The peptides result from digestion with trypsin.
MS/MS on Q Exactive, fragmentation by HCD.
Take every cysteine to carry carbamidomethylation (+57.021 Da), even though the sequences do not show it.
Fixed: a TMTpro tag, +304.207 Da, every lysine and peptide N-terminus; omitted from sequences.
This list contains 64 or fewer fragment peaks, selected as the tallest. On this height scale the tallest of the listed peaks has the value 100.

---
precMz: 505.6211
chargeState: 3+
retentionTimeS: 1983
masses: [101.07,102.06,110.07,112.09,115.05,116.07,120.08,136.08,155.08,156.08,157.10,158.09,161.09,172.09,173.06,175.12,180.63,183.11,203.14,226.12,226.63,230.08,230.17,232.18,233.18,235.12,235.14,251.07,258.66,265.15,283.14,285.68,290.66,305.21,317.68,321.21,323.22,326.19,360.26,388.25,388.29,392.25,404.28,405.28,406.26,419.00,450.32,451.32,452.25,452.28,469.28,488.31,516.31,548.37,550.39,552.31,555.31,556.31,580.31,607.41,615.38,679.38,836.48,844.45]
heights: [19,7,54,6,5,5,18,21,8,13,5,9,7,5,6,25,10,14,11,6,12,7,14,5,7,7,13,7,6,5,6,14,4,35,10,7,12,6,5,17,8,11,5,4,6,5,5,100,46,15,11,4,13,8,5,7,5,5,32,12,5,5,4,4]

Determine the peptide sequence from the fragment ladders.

Precursor at m/z 505.6211 and 3+, hence neutral mass 1513.841 Da.

y ions, from the C-terminus, starting at water plus a proton (19.018):
y1 451.32: +432.30 = K(+304.21)
y2 550.39: +99.07 = V
y3 607.41: +57.02 = G
y? 836.48: +229.07 = perhaps D + N (order unknown)
Last y ion to MH+: 678.37 = a gap (residues unknown)

The b ladder begins at 1.007 (a proton) and is read from the N-terminus:
b1 452.25: +451.24 = M(+15.99) with the terminal +304.21
b2 580.31: +128.06 = Q
b3 679.38: +99.07 = V

Partial sequence: M(ox)QV<gap 229.07>GVK.

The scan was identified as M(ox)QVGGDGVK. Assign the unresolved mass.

GGD weighs 229.070, for the gap of 229.07.
Calculated mass 1513.842 Da; observed 1513.841 Da.

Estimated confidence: 99%
Fragment ions:
ion	m/z
y1 +K	451.32
y2 +V	550.39
y3 +G	607.41
y6 +GGD	836.48
b1 +M(ox)	452.25
b2 +Q	580.31
b3 +V	679.38
b2-CH4SO	516.31
b3-CH4SO	615.38
b6-CH4SO	844.45
a2	552.31
GGD internal	230.08
Q immonium	101.07
tag ion	305.21